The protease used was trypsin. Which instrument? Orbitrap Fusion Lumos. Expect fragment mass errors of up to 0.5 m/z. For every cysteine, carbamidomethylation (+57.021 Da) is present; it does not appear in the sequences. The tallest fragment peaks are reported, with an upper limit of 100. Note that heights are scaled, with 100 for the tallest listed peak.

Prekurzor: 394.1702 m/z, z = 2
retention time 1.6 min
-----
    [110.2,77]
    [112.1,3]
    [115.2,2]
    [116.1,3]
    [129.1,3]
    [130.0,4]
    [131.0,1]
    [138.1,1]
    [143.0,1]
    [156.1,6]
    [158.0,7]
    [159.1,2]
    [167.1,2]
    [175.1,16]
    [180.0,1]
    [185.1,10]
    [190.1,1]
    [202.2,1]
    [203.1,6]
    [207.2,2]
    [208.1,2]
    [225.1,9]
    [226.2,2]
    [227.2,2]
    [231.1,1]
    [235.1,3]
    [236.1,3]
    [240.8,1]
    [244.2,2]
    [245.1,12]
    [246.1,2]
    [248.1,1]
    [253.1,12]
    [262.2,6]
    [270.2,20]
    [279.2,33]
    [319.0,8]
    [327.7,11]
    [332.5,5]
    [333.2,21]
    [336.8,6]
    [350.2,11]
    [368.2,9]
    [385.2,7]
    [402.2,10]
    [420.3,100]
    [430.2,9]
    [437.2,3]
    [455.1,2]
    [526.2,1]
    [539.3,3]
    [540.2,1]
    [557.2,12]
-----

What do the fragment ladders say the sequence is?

At charge 2+, a precursor m/z of 394.1702 gives a neutral mass of 786.326 Da.

y ladder, read from the C-terminal end, beginning with water plus a proton (19.018):
y1 175.1: +156.1 = R
y2 262.2: +87.1 = S
y3 333.2: +71.0 = A
y4 420.3: +87.1 = S
y5 557.2: +136.9 = H
Delta mass, final y ion to intact peptide (MH+): 230.1 = a gap consistent with D + D, or E + T, or M + V

That gives <230.1>HSASR; these steps do not settle the rest.

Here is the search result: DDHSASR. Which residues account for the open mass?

- DD: calculated 230.054, observed 230.1
The peptide's calculated mass is 786.326 Da.

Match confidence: very strong
Peak annotations: 420.3 [y4], 110.2 [imm. H], 279.2 [y5^2], 333.2 [y3], 270.2 [y5-H2O^2], 175.1 [y1], 245.1 [y2-NH3], 557.2 [y5], 327.7 [y6-H2O^2], 350.2 [b3-H2O], 402.2 [y4-H2O], 368.2 [b3], 385.2 [precursor-H2O^2], 158.0 [y1-NH3], 203.1 [a2], 262.2 [y2], 336.8 [y6^2], 539.3 [y5-H2O], 437.2 [b4-H2O], 540.2 [y5-H2O iso1]